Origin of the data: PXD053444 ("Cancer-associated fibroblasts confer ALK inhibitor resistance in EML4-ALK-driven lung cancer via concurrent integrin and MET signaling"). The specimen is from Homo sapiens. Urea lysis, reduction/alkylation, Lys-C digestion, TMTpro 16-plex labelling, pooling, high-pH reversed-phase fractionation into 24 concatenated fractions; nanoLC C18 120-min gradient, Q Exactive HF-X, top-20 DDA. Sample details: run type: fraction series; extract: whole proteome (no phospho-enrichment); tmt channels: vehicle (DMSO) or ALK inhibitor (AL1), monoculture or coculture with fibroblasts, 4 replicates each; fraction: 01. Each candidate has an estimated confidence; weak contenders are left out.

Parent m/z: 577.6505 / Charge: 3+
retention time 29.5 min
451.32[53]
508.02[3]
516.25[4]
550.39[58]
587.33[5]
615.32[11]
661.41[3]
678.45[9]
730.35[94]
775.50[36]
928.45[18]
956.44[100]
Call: NRSSAVDPEPQVK(tmtpro) (0.99)
Modified residues: a TMTpro tag on K13 | Mass error: +0.8 ppm | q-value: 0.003 | Organism: Homo sapiens | Precursor neutral mass: 1729.930 Da
Fragment assignments:
mz,ion
451.32,y1
550.39,y2
678.45,y3
775.50,y4
516.25,b5
615.32,b6
730.35,b7
956.44,b9
661.41,y3-NH3
928.45,a9